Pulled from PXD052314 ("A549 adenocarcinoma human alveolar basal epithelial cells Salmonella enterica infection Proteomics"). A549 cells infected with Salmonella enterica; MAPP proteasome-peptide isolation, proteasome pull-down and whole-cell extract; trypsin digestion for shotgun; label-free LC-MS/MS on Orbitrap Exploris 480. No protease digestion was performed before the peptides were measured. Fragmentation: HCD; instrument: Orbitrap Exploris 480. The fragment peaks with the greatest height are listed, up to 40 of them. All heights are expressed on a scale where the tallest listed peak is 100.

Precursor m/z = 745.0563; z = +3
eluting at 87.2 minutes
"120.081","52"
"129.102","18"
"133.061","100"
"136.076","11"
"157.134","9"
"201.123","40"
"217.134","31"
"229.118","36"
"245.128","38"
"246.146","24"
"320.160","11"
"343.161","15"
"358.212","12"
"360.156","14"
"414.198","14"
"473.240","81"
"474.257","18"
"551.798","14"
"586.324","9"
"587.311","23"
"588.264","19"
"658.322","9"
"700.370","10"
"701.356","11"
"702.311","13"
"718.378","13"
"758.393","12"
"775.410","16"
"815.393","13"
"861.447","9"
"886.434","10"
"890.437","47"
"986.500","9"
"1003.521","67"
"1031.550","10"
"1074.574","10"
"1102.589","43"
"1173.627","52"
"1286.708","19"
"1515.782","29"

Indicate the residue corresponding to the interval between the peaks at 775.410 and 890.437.
The gap is 115.027, which matches aspartate (D), residue mass 115.027.

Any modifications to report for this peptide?
Modifications to report: none.

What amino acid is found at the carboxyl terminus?
Asparagine, N.

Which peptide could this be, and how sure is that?
AAFNSGKVDIVAINDPFIDLN
Conf.: confident, 99%

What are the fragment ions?
imm. F (120.081), y1 (133.061), internal PF-CO (217.134), y2-NH3 (229.118), internal PF (245.128), y2 (246.146), y3-H2O (343.161), internal PFI (358.212), internal DPF (360.156), internal AIND (414.198), internal DPFI (473.240), y4 (474.257), b11++ (551.798), internal PFIDL (586.324), b12++ (587.311), y6-H2O (700.370), y6-NH3 (701.356), y6 (718.378), b15++ (758.393), b8 (775.410), y7-H2O (815.393), b9 (890.437), b10-NH3 (986.500), b10 (1003.521), b11 (1102.589), b12 (1173.627), b13 (1286.708), b15 (1515.782)

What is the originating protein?
Glyceraldehyde-3-phosphate dehydrogenase (GAPDH, P04406, Homo sapiens), residues 21 to 41.

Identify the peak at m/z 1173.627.
What appears at m/z 1173.627 is b12, namely the first 12 residues (AAFNSGKVDIVA), charge 1+.

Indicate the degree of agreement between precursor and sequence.
Theoretical m/z = 745.0548, thus error = +2.0 ppm.

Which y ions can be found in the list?
y1, y2, y4 and y6.